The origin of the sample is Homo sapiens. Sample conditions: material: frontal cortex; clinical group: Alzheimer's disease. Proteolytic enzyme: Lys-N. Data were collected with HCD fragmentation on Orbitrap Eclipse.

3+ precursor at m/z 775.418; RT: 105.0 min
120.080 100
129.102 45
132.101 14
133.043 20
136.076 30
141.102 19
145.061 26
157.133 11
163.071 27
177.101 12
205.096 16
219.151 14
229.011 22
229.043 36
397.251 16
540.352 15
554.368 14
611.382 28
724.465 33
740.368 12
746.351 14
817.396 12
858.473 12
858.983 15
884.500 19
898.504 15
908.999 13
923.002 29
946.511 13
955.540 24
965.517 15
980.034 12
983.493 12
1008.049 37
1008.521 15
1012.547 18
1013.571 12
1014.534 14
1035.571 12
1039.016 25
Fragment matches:
y2+	163.071
y7+	746.351
y8+	817.396
b5+	540.352
b6+	611.382
b7+	724.465
b8+	884.500
b9+	955.540
b10+	1012.547
b17++	858.473
b18++	923.002
b20++	1008.049
y2-H2O+	145.061
int GF-CO	177.101
int GF	205.096
F immonium	120.080
C(cam) immonium	133.043
b17++ 13C	858.983
Suggested sequence: (cam)-KGLIAAIC(cam)AGPTALLAHEIGFGS (prob. 0.20); alternatively K(cam)GLIAAIC(cam)AGPTALLAHEIGFGS (prob. 0.10)
The doubt is over which residue is modified.
Measured neutral mass: 2323.232 Da